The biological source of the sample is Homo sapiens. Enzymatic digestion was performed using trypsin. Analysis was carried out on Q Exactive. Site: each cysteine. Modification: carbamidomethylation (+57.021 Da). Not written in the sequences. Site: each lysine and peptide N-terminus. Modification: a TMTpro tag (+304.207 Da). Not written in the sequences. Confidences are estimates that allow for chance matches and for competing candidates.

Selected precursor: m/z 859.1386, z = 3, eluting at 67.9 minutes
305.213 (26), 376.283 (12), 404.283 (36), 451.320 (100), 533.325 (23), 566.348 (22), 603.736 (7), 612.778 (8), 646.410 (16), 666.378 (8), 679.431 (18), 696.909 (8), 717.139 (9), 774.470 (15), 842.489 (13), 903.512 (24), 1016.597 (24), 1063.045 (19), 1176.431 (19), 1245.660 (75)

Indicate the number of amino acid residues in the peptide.
It contains 16 residues.

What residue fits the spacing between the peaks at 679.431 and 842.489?
Observed 163.058, residue mass 163.063, matched to tyrosine (Y).

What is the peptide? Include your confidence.
VELQELNDRFANYIDK
Est. probability: 99%

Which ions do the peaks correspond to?
whole tag: 305.213
a1: 376.283
b1: 404.283
y1: 451.320
b2: 533.325
y2: 566.348
b3: 646.410
y3: 679.431
b4: 774.470
y4: 842.489
b5: 903.512
b6: 1016.597
b15++: 1063.045
b8: 1245.660

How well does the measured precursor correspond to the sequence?
0.0 ppm, based on a calculated m/z of 859.1386.

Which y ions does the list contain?
y1, y2, y3 and y4.

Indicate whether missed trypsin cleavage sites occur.
Missed cleavage count: 1; located after R9.

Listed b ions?
b1, b2, b3, b4, b5, b6, b8 and b15.